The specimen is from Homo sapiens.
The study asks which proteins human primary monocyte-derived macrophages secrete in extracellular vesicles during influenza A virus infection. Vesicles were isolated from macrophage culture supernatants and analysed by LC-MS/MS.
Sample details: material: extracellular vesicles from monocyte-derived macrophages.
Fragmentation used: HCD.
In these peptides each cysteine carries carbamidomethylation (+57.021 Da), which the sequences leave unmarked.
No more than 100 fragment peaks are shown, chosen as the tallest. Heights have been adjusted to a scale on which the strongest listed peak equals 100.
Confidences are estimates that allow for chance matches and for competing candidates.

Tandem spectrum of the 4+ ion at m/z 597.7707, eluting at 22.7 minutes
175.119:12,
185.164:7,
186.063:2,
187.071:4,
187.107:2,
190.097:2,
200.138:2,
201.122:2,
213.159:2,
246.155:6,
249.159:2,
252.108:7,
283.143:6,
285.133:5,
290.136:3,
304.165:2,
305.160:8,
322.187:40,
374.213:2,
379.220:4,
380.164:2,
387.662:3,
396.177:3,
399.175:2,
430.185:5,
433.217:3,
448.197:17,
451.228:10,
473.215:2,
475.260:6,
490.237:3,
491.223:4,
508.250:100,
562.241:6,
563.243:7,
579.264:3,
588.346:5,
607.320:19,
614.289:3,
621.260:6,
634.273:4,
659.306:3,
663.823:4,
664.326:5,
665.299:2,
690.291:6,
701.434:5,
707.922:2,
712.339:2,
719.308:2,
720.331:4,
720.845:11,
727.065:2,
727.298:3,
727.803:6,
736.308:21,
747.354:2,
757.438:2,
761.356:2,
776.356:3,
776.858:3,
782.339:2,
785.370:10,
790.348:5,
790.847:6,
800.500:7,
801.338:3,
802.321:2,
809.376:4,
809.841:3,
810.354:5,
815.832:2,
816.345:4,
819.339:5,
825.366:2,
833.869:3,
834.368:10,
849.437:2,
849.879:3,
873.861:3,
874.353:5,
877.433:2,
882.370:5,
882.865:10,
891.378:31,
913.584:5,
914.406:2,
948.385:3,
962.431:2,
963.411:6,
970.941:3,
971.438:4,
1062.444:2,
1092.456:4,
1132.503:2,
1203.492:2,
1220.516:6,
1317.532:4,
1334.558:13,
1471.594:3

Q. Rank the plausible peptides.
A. YFHNQEENVRFDSDVGEFR (high, 99%)

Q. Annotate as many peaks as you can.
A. y_4 = 508.250, y_2 = 322.187, b_14(2+) = 891.378, y_5 = 607.320, b_3 = 448.197, y_1 = 175.119, y_12(2+) = 720.845, b_14-NH3(2+) = 882.865, y_13(2+) = 785.370, y_3 = 451.228, y_2-NH3 = 305.160, int. HN = 252.108, b_5 = 690.291, a_2 = 283.143, b_4 = 562.241, b_12(2+) 13C = 790.847, b_14-H2O(2+) = 882.370, int. FH = 285.133, b_6 = 819.339, b_12(2+) = 790.348, y_11(2+) 13C = 664.326, b_3-H2O = 430.185, y_11(2+) = 663.823, y_16(2+) 13C = 971.438, y_7 = 809.376, y_4-NH3 = 491.223, int. GE = 187.071, y_14(2+) = 849.879, b_6-H2O = 801.338, y_13-NH3(2+) = 776.858, y_4-H2O = 490.237, b_7 = 948.385, y_13-H2O(2+) = 776.356, y_16(2+) = 970.941, b_13(2+) = 833.869, y_10(2+) = 614.289, b_10(2+) = 659.306, y_3-H2O = 433.217, y_12-NH3(2+) = 712.339, y_5(2+) = 304.165, int. FHN = 399.175, y_16-NH3(2+) = 962.431, b_6-NH3 = 802.321, int. HNQ = 380.164

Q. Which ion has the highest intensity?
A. m/z 508.250 is y_4: the last 4 residues (GEFR), charge 1+.

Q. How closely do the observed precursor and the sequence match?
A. Theoretical m/z = 597.7714, thus error = -1.3 ppm.

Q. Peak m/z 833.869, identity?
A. Identity of m/z 833.869: b_13(2+) - the first 13 residues (YFHNQEENVRFDS), charge 2+.